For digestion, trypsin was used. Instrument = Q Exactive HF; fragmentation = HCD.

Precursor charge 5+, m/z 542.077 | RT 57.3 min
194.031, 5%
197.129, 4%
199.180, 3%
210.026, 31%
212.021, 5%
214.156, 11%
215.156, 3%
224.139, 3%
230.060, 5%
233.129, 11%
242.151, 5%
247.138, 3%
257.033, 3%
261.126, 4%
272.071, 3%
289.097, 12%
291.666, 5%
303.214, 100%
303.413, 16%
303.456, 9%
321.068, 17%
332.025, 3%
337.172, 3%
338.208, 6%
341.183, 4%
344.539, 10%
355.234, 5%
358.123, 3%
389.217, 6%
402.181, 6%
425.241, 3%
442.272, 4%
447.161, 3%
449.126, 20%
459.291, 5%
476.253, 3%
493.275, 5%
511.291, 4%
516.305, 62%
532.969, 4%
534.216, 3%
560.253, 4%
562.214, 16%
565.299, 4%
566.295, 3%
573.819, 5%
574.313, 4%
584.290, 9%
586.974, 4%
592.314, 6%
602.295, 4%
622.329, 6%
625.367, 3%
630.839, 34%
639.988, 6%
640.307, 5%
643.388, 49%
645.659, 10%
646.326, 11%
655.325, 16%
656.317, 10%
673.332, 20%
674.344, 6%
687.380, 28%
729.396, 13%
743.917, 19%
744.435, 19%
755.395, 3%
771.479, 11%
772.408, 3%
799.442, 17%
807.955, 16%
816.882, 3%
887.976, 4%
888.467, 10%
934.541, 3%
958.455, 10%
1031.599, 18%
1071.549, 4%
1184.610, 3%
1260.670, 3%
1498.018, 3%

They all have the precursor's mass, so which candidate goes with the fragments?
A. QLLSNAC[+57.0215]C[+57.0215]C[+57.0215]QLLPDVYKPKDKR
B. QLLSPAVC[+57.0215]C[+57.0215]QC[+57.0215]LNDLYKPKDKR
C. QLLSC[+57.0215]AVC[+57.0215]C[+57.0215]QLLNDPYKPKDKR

C = QLLSC[+57.0215]AVC[+57.0215]C[+57.0215]QLLNDPYKPKDKR. Matched b and y ion counts: 7 for A, 7 for B and 22 for C.

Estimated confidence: confident, 99%
Assignments: 303.214 [y2 +KR], 643.388 [y5 +PKD], 771.479 [y6 +K], 934.541 [y7 +Y], 1031.599 [y8 +P], 516.305 [y8++], 344.539 [y8+++], 573.819 [y9++ +D], 1260.670 [y10 +N], 630.839 [y10++], 687.380 [y11++ +L], 743.917 [y12++ +L], 807.955 [y13++ +Q], 887.976 [y14++ +C[+57.0215]], 592.314 [y14+++], 645.659 [y15+++ +C[+57.0215]], 242.151 [b2 +QL], 355.234 [b3 +L], 442.272 [b4 +S], 602.295 [b5 +C[+57.0215]], 673.332 [b6 +A], 772.408 [b7 +V], 625.367 [y5-H2O], 565.299 [y9-NH3++], 622.329 [y10-NH3++], 799.442 [y13-NH3++], 224.139 [b2-H2O], 338.208 [b3-NH3], 425.241 [b4-NH3], 584.290 [b5-H2O], 655.325 [b6-H2O], 656.317 [b6-NH3], 214.156 [a2], 233.129 [PY-CO internal], 261.126 [PY internal], 289.097 [C[+57.0215]Q internal], 321.068 [C[+57.0215]C[+57.0215] internal], 341.183 [PKD internal], 389.217 [PYK internal], 402.181 [C[+57.0215]QL internal], 449.126 [C[+57.0215]C[+57.0215]Q internal], 562.214 [C[+57.0215]C[+57.0215]QL internal], 729.396 [PYKPKD internal], 215.156 [a2 M+1]